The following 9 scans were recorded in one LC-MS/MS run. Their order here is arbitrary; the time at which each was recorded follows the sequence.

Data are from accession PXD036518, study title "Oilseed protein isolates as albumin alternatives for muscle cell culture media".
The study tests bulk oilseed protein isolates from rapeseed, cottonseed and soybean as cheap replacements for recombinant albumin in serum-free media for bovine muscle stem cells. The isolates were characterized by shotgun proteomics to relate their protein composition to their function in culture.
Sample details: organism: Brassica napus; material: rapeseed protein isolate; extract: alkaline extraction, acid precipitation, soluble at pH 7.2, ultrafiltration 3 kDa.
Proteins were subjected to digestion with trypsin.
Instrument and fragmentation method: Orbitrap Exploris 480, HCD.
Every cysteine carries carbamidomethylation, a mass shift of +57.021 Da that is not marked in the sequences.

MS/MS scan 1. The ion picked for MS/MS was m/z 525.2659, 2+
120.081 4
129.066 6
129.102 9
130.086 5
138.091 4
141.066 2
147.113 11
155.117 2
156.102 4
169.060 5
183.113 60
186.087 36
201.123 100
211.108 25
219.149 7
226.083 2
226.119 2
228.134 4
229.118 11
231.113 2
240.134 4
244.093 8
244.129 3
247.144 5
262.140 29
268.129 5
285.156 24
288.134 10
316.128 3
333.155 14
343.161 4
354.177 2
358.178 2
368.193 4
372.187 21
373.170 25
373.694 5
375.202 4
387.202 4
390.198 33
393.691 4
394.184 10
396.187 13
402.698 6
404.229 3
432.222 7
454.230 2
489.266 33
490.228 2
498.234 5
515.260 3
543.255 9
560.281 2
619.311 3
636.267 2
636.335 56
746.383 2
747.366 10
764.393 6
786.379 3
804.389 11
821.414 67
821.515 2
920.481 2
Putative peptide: EVGQFVQDK (prob. 99%)
Matched peaks: {"Imm-F": 120.08, "y1-H2O": 129.10, "y1-NH3": 130.09, "y1": 147.11, "internal GQ": 186.09, "a2": 201.12, "b2-H2O": 211.11, "internal FV-CO": 219.15, "internal VQ": 228.13, "b2": 229.12, "internal QD": 244.09, "y2-H2O": 244.13, "internal FV": 247.14, "y2": 262.14, "b3-H2O": 268.13, "internal VGQ": 285.16, "internal GQF": 333.16, "internal VQD": 343.16, "y3-H2O": 372.19, "y3-NH3": 373.17, "y6-H2O++": 373.69, "internal QFV": 375.20, "y3": 390.20, "b4-H2O": 396.19, "y7-NH3++": 402.70, "internal VGQF": 432.22, "y4": 489.27, "internal FVQD": 490.23, "b5-H2O": 543.26, "y5-NH3": 619.31, "y5": 636.34, "y6-H2O": 746.38, "y6-NH3": 747.37, "y6": 764.39, "y7-NH3": 804.39, "y7": 821.41, "y8": 920.48}
Eluted at 35.8 min

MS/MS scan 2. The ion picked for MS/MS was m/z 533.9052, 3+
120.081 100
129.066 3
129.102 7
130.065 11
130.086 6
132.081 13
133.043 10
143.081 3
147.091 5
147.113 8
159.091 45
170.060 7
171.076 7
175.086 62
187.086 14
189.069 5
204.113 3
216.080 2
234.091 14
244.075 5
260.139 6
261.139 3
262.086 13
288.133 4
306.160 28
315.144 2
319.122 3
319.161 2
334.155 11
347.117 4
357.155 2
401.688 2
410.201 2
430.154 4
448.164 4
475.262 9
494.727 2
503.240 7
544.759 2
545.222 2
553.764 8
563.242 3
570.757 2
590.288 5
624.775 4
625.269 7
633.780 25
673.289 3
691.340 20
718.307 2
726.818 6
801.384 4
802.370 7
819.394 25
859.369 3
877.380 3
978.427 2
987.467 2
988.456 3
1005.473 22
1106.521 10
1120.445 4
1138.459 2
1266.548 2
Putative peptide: FWCTWQTDRGDK (prob. 99%)
Matched peaks: {"Imm-F": 120.08, "y1-H2O": 129.10, "y1-NH3": 130.09, "Imm-C(cam)": 133.04, "y1": 147.11, "Imm-W": 159.09, "internal CT-CO": 234.09, "internal CT-H2O": 244.08, "internal TW-CO": 260.14, "internal CT": 262.09, "internal TW": 288.13, "a2": 306.16, "internal WQ": 315.14, "internal WC-CO": 319.12, "y3": 319.16, "b2": 334.16, "internal WC": 347.12, "y7-NH3++": 401.69, "y7++": 410.20, "internal WCT-H2O": 430.15, "internal WCT": 448.16, "y4": 475.26, "y8-NH3++": 494.73, "y8++": 503.24, "y9-H2O++": 544.76, "y9++": 553.76, "y5": 590.29, "y10-H2O++": 624.78, "y10-NH3++": 625.27, "y10++": 633.78, "y6": 691.34, "y11++": 726.82, "y7-H2O": 801.38, "y7-NH3": 802.37, "y7": 819.39, "y8-H2O": 987.47, "y8-NH3": 988.46, "y8": 1005.47, "y9": 1106.52, "y10": 1266.55}
Eluted at 41.5 min

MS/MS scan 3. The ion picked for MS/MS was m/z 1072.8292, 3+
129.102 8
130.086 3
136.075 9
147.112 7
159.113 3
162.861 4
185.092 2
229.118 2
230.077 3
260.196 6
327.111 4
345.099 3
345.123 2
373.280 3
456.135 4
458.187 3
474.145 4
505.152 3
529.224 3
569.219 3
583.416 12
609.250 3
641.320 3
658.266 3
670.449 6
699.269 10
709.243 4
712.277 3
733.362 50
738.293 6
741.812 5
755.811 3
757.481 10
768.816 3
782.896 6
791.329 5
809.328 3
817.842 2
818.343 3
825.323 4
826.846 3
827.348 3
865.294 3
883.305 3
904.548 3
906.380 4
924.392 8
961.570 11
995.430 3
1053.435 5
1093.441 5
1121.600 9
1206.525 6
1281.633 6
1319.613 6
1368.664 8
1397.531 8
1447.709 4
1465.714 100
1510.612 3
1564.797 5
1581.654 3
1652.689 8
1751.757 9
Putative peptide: YDKSDESVENDDLAAVPSCCGFSSPLLIK (prob. 99%)
Matched peaks: {"y1-H2O": 129.10, "y1-NH3": 130.09, "Imm-Y": 136.08, "y1": 147.11, "internal PS": 185.09, "internal VE": 229.12, "internal ND": 230.08, "y2": 260.20, "internal PSC-H2O": 327.11, "internal PSC": 345.12, "y3": 373.28, "internal VEND": 458.19, "internal ENDD": 474.15, "internal PSCC": 505.15, "y5": 583.42, "b5": 609.25, "y11++": 641.32, "y6": 670.45, "b12++": 699.27, "internal PSCCGF": 709.24, "y13++": 733.36, "b6": 738.29, "b13++": 755.81, "y7": 757.48, "y14++": 782.90, "b14++": 791.33, "b15-H2O++": 817.84, "b15-H2O++ M+1": 818.34, "b7": 825.32, "b15++": 826.85, "b15++ M+1": 827.35, "y8": 904.55, "b8-H2O": 906.38, "b8": 924.39, "y9": 961.57, "b9": 1053.44, "y10": 1121.60, "y11": 1281.63, "y12": 1368.66, "b12": 1397.53, "y13-H2O": 1447.71, "y13": 1465.71, "b13": 1510.61, "b14": 1581.65, "b15": 1652.69, "b16": 1751.76}
Eluted at 56.9 min

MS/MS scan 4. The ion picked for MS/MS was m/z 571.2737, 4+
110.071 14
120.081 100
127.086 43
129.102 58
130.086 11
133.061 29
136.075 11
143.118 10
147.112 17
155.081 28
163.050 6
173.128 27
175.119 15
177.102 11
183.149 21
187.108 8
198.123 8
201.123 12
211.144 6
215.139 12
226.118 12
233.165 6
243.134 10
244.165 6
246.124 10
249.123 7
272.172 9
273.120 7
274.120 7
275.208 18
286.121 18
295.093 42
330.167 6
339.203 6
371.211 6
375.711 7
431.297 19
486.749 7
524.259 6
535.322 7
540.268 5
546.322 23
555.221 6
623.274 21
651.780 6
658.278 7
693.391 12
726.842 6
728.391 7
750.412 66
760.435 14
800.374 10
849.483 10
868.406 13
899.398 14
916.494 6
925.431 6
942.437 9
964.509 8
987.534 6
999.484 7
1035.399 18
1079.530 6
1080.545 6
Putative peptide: MGPLGGDKGNEFDDVGFDGVKK (prob. 99%)
Matched peaks: {"Imm-F": 120.08, "y1-H2O": 129.10, "y1-NH3": 130.09, "y1": 147.11, "y2": 275.21, "b3": 286.12, "y7++": 375.71, "y4": 431.30, "y20++++": 524.26, "y10++": 540.27, "y5": 546.32, "y6": 693.39, "y13-NH3++": 726.84, "y7": 750.41, "y8": 849.48, "y18++": 942.44, "y9": 964.51, "y10": 1079.53}
Eluted at 45.3 min

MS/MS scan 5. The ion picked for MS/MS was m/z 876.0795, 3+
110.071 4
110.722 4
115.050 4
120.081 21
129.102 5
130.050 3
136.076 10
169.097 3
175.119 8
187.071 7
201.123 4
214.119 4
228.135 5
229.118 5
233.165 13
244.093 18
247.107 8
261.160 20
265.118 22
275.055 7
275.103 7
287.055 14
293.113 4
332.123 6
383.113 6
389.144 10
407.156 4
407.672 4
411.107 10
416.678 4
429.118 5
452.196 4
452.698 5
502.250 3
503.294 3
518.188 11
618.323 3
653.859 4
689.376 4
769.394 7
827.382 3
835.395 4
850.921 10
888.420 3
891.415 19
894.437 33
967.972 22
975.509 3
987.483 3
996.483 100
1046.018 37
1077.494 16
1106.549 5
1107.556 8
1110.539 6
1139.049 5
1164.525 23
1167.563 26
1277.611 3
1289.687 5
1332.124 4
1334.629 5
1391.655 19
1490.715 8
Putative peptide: EYGGEVGFSYCAPLIRPTFCFR (prob. 99%)
Matched peaks: {"internal GG": 115.05, "Imm-F": 120.08, "Imm-Y": 136.08, "internal AP": 169.10, "y1": 175.12, "internal GE": 187.07, "internal EV-CO": 201.12, "internal EV": 229.12, "internal GGE": 244.09, "a2": 265.12, "b2-H2O": 275.10, "b2": 293.11, "b3-H2O": 332.12, "b4-H2O": 389.14, "b4": 407.16, "b5-H2O": 518.19, "y10++": 653.86, "y11++": 689.38, "y12++": 769.39, "y6": 827.38, "y13++": 850.92, "b16-H2O++": 891.42, "y14++": 894.44, "y15++": 967.97, "y16-H2O++": 987.48, "y16++": 996.48, "y17++": 1046.02, "y18++": 1110.54, "y19++": 1139.05, "y20++": 1167.56, "y10-NH3": 1289.69}
Another precursor seems to contribute: LFVGGLSWGTDDQSLR (2+, m/z 875.94): b2 261.16, y4 503.29, y5 618.32, y9 1077.49, y10 1164.53, y11 1277.61, y12 1334.63, y13 1391.66, y14 1490.72
Eluted at 59.4 min

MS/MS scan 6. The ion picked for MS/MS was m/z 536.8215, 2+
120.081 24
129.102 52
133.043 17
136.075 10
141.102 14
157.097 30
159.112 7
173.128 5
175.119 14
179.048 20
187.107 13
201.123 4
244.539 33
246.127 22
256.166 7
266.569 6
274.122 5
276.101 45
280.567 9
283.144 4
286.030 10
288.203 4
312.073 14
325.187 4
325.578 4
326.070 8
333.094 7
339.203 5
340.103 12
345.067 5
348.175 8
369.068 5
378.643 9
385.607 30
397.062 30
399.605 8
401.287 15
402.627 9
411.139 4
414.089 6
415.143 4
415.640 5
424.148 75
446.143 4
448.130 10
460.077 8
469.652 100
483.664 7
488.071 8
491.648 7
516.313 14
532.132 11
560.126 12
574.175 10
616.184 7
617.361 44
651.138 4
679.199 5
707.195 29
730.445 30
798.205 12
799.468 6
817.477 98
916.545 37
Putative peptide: GVVSLTDIIR (prob. 99%)
Matched peaks: {"a2": 129.10, "b2": 157.10, "y1": 175.12, "b3": 256.17, "y2": 288.20, "b4-H2O": 325.19, "y3": 401.29, "y4": 516.31, "y5": 617.36, "y6": 730.45, "y7-H2O": 799.47, "y7": 817.48, "y8": 916.55}
Eluted at 54.8 min

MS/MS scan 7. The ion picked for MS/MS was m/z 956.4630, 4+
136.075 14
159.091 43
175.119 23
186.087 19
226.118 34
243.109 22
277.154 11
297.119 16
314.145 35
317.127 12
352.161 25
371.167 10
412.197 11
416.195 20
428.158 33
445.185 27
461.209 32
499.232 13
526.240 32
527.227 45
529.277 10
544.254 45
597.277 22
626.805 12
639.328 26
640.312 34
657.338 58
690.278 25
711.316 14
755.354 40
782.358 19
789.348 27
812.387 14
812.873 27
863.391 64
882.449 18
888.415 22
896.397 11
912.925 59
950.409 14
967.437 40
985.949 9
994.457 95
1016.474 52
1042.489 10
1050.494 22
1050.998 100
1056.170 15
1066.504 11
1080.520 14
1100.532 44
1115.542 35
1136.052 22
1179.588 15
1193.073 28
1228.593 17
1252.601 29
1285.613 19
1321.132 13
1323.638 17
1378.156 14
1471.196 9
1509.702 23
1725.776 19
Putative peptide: QNAMVLPQWNANANAVLYVTDGEAHVQVVNDNGDR (prob. 99%)
Matched peaks: {"Imm-Y": 136.08, "Imm-W": 159.09, "y1": 175.12, "internal NA": 186.09, "internal PQ": 226.12, "b2": 243.11, "internal LY": 277.15, "b3-NH3": 297.12, "b3": 314.15, "internal NAM": 317.13, "internal NANA": 371.17, "internal PQW": 412.20, "internal NAMV": 416.20, "b4-NH3": 428.16, "b4": 445.19, "y4": 461.21, "b5-H2O": 526.24, "b5-NH3": 527.23, "b5": 544.25, "internal PQWNA": 597.28, "y11++": 626.81, "b6-H2O": 639.33, "b6-NH3": 640.31, "b6": 657.34, "y6": 690.28, "internal PQWNAN": 711.32, "y14++": 755.35, "y7": 789.35, "y15++": 812.87, "y16++": 863.39, "b8": 882.45, "y8": 888.42, "y17++": 912.93, "y18-NH3++": 985.95, "y18++": 994.46, "y9": 1016.47, "y19-NH3++": 1042.49, "y19++": 1051.00, "y29+++": 1056.17, "y20++": 1100.53, "y10": 1115.54, "y21++": 1136.05, "y22++": 1193.07, "y23++": 1228.59, "y11": 1252.60, "y24++": 1285.61, "y25++": 1321.13, "y12": 1323.64, "y26++": 1378.16, "y27++": 1471.20, "y14": 1509.70, "y16": 1725.78}
Eluted at 59.8 min

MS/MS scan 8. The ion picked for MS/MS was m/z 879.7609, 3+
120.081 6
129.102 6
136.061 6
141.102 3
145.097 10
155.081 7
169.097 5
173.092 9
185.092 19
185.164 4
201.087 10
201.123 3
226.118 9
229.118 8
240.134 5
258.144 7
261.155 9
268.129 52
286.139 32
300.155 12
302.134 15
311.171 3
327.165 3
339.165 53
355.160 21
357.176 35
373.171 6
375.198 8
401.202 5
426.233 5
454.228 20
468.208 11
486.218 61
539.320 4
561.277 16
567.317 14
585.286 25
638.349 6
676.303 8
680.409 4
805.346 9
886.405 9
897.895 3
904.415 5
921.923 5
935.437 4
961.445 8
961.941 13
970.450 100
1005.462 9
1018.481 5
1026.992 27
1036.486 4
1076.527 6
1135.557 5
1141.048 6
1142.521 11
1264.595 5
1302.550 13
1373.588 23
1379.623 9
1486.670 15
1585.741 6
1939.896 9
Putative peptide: (+42.01)-AATAEVIPAGEVIACHTVEDWNNK (prob. 99%)
Matched peaks: {"y1-H2O": 129.10, "internal PA-CO": 141.10, "internal AT-CO": 145.10, "internal AT-H2O": 155.08, "internal PA": 169.10, "internal AT": 173.09, "b2": 185.09, "internal AE": 201.09, "internal TV": 201.12, "internal PAG": 226.12, "internal EV": 229.12, "a3": 258.14, "y2": 261.16, "b3-H2O": 268.13, "b3": 286.14, "internal AEV": 300.16, "internal TAE": 302.13, "b4-H2O": 339.17, "internal PAGE": 355.16, "b4": 357.18, "internal ATAE": 373.17, "y3": 375.20, "internal TAEV": 401.20, "internal PAGEV": 454.23, "b5-H2O": 468.21, "b5": 486.22, "y4": 561.28, "b6": 585.29, "y5": 676.30, "y6": 805.35, "y15++": 886.41, "y7": 904.42, "y16++": 921.92, "y17-H2O++": 961.45, "y17-NH3++": 961.94, "y17++": 970.45, "y8": 1005.46, "y18-NH3++": 1018.48, "y18++": 1026.99, "y19++": 1076.53, "y20++": 1141.05, "y9": 1142.52, "y10": 1302.55, "y11": 1373.59, "y12": 1486.67, "y13": 1585.74, "y17": 1939.90}
Eluted at 61.9 min

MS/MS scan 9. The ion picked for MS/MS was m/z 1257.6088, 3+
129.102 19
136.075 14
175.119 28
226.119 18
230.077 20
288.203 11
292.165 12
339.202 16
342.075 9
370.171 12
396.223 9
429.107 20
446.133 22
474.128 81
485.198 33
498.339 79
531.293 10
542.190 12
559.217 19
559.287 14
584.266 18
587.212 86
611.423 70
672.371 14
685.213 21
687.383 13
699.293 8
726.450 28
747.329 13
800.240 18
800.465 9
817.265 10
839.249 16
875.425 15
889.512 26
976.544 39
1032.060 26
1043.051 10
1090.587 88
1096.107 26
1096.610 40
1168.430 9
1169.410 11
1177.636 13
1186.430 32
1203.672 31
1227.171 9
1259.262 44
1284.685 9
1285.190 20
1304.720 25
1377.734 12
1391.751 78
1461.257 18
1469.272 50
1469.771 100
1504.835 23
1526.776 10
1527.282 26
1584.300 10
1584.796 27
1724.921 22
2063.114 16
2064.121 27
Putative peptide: CTDNLDDPSNADVYKPQLGYISTLNSYDLPILR (prob. 99%)
Matched peaks: {"Imm-Y": 136.08, "y1": 175.12, "internal PQ": 226.12, "internal DN": 230.08, "y2": 288.20, "internal YK": 292.17, "internal PQL": 339.20, "internal PSNA": 370.17, "internal PQLG": 396.22, "b4-NH3": 474.13, "internal PSNAD": 485.20, "y4": 498.34, "internal PQLGY": 559.29, "internal PSNADV": 584.27, "b5-NH3": 587.21, "y5": 611.42, "internal PQLGYI": 672.37, "y6": 726.45, "b7-NH3": 817.27, "y7": 889.51, "y8": 976.54, "y18++": 1032.06, "y9": 1090.59, "y19++": 1096.11, "y19++ M+1": 1096.61, "y20++": 1177.64, "b11-NH3": 1186.43, "y10": 1203.67, "y21++": 1227.17, "y22++": 1284.69, "y22++ M+1": 1285.19, "y11": 1304.72, "y12": 1391.75, "y26++": 1469.27, "y26++ M+1": 1469.77, "y13": 1504.84, "y27++": 1526.78, "y27++ M+1": 1527.28, "y28++": 1584.30, "y28++ M+1": 1584.80, "y15": 1724.92, "y18": 2063.11, "y18 M+1": 2064.12}
Eluted at 68.7 min